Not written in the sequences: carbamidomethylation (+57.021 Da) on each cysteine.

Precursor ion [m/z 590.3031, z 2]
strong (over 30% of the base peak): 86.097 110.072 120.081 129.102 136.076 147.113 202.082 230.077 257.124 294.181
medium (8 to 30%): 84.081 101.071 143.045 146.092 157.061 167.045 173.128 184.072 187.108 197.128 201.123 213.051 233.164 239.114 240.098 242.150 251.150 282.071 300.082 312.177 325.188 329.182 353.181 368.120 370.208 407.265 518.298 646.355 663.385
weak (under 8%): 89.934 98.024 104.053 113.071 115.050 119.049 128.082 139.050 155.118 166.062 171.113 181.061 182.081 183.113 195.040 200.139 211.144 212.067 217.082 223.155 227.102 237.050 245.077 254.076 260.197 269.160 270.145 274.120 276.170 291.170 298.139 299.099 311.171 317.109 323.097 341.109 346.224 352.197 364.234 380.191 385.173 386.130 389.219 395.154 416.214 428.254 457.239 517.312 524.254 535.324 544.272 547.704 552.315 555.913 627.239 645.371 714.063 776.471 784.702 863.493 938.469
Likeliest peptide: NDSSIQQIFK [0.99]
Modified residues: none; Elemental formula: C51H82N14O18; Error: -1.3 ppm; Cleavages seen: 8 of 9; From protein: Heat shock protein 104 (HSP104, P31539); Residues: 122-131; Measured neutral mass: 1178.592 Da; Termini: one end was not made by the enzyme
Fragment ions: 86.097 = imm L/I, 230.077 = b_2, 294.181 = y_2, 120.081 = imm F, 129.102 = y_1-H2O, 147.113 = y_1, 202.082 = a_2, 84.081 = imm K-NH3, 213.051 = b_2-NH3, 370.208 = IQQ internal, 101.071 = imm Q, 646.355 = y_5-NH3, 407.265 = y_3, 663.385 = y_5, 518.298 = y_4-NH3, 300.082 = b_3-NH3, 329.182 = SIQ internal, 212.067 = b_2-H2O, 416.214 = SSIQ internal, 317.109 = b_3, 276.170 = y_2-H2O, 517.312 = y_4-H2O, 776.471 = y_6, 311.171 = SIQ-H2O internal, 299.099 = b_3-H2O, 457.239 = SIQQ internal, 386.130 = b_4-H2O, 535.324 = y_4, 389.219 = QIF internal, 863.493 = y_7

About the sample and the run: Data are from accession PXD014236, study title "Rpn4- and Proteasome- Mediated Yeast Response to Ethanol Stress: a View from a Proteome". Sample origin: Saccharomyces cerevisiae. Sample conditions: medium: YPD. The enzyme used for digestion was trypsin. The instrument used was Q Exactive HF.